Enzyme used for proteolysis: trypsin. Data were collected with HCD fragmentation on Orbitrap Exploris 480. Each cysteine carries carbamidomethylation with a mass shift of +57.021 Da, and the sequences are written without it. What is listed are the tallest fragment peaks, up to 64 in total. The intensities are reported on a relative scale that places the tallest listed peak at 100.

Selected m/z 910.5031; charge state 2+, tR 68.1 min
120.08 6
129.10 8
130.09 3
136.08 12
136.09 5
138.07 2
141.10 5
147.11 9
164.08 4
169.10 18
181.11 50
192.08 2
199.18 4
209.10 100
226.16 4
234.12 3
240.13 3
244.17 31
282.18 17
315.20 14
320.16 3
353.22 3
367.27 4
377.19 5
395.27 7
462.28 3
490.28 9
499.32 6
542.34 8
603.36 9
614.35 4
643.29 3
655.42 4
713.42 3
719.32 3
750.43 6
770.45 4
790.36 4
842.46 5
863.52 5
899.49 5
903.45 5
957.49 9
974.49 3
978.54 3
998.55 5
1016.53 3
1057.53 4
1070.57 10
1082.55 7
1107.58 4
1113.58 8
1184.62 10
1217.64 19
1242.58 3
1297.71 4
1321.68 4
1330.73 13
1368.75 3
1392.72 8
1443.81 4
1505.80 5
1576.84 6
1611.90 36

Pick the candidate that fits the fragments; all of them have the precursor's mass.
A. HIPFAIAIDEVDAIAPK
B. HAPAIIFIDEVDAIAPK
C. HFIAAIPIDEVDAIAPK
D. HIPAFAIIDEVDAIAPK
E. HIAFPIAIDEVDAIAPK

Option B, HAPAIIFIDEVDAIAPK. Counting the matched b and y ions gives 17 for A, 25 for B, 17 for C, 17 for D and 17 for E.

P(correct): 0.99
Explained peaks: 120.08 -> immonium F, 129.10 -> y1-18, 130.09 -> y1-17, 141.10 -> int. AP-28, 147.11 -> y1, 169.10 -> int. AP, 181.11 -> a2, 209.10 -> b2, 226.16 -> y2-18, 240.13 -> int. APA, 244.17 -> y2, 282.18 -> int. PAI, 315.20 -> y3, 353.22 -> int. APAI, 377.19 -> b4, 395.27 -> int. PAII, 462.28 -> a5, 490.28 -> b5, 499.32 -> y5, 542.34 -> int. PAIIF, 603.36 -> b6, 614.35 -> y6, 655.42 -> int. PAIIFI, 713.42 -> y7, 750.43 -> b7, 842.46 -> y8, 863.52 -> b8, 957.49 -> y9, 978.54 -> b9, 1070.57 -> y10, 1107.58 -> b10, 1217.64 -> y11, 1321.68 -> b12, 1330.73 -> y12, 1392.72 -> b13, 1443.81 -> y13, 1505.80 -> b14, 1576.84 -> b15, 1611.90 -> y15